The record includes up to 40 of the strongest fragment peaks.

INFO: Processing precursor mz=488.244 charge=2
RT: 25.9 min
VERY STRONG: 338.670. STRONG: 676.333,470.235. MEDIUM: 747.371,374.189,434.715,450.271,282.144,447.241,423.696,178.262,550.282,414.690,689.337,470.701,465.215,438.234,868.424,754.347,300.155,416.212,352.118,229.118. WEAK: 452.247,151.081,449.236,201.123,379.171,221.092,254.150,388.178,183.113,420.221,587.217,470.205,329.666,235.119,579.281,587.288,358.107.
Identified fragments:
y6++	338.670
y6	676.333
y7	747.371
y7++	374.189
b8-H2O++	434.715
b3-H2O	282.144
b8-H2O	868.424
b3	300.155
y4-CH4SO	416.212
y3	352.118
b2	229.118
a2	201.123
y6-H2O++	329.666
y5	579.281
int(PVKDM(ox))	587.288
Proposed peptides:
- EVAPVKDM(ox)A (confidence 98%)
Molecular formula: C41H70N10O15S
Theoretical neutral mass: 974.4743 Da
Cleavages seen: 4 of 8
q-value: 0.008
From protein: Microtubule-associated protein 4 (MAP4, P27816)
Observed mass: 974.473 Da
Order not fixed by the main ion series: E1-V2, V5-K6, D7-A9

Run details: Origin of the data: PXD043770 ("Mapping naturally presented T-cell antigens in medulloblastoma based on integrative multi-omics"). The analysed material came from Homo sapiens. Tissue lysed in CHAPS buffer; HLA-I (W6/32) and HLA-II (Tü39/L243) immunoaffinity purification, TFA elution, ultrafiltration; some ZipTip C18 desalted, others direct injection; label-free DDA on Orbitrap Fusion Lumos. The sample: material: brain tumor tissue; clinical group: medulloblastoma; extract: HLA class I immunoprecipitation (W6/32). There was no protease digestion in this experiment. Mass spectrometer Orbitrap Fusion Lumos, fragmentation CID.